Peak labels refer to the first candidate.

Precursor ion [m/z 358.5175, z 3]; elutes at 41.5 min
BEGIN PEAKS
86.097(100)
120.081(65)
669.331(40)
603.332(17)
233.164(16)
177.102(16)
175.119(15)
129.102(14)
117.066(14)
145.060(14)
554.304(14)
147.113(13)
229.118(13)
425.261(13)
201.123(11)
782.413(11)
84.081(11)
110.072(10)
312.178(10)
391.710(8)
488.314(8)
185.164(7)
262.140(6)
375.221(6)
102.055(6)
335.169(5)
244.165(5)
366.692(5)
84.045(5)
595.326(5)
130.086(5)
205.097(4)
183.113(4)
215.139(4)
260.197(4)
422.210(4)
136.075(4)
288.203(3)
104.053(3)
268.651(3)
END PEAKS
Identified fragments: 175.119 y1 +R | 312.178 y2 +H | 425.261 y3 +I | 554.304 y4 +E | 669.331 y5 +D | 335.169 y5^2 | 782.413 y6 +I | 391.710 y6^2 | 145.060 b2 +SG | 268.651 y4-18^2 | 117.066 a2 | 177.102 internal-GF-28 | 201.123 internal-ID-28 | 205.097 internal-GF | 229.118 internal-ID | 84.045 E-18 immonium | 86.097 L/I immonium | 102.055 E immonium | 110.072 H immonium | 120.081 F immonium
Call: SGFIDEIHR
Confidence in the match: almost certain, 99%
PTMs: none | Elemental formula: C47H72N14O15 | Theoretical neutral mass: 1072.5302 Da | Matched intensity: 72% | Cleavages seen: 7 of 8 | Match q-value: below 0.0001 | Species: Nasonia vitripennis | Order not fixed by the main ion series: S1-G2

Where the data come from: The sample material stems from Nasonia vitripennis. Proteomic profiling of heads, legs and testes of Nasonia vitripennis males across four successive pupal stages (white, red-eyed white, bicolor, black nymph), with a focus on testis differentiation. Each tissue and stage was sampled as three independent pools of 64 wasps. Enzymatic digestion was performed using trypsin. What were the spectra measured on? Q Exactive HF.